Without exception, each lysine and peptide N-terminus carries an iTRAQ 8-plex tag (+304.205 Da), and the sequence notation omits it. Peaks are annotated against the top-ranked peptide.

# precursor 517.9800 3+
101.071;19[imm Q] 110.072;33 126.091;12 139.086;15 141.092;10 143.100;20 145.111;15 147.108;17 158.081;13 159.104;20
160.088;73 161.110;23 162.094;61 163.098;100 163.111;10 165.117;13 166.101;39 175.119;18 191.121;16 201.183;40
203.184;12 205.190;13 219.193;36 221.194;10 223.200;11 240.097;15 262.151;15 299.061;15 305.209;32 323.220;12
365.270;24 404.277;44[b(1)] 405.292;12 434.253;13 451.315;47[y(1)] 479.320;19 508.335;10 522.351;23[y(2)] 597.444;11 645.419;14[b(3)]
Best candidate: VLQEQQAK
Probability: 90%
Formula: C54[13C]14H118N18[15N]2O20
Calculated mass: 1550.9242 Da
Mass error: -3.9 ppm
Protein's organism: Acanthochromis polyacanthus
Residues the ladder does not order: L2-Q3, E4-Q6

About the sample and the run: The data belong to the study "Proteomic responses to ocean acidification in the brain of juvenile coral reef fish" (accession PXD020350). Source species: Acanthochromis polyacanthus. Whole brain proteins from AllPrep flow-through, acetone precipitated, urea lysis, trypsin digestion, Sep-Pak desalting, iTRAQ 8-plex labelling of pooled samples, SCX fractionation into 15 fractions, nanoLC-MS/MS on Q Exactive HF, positive mode, top-10 HCD, three technical replicates. Enzymatic digestion was performed using trypsin. The instrument in this experiment was Q Exactive HF.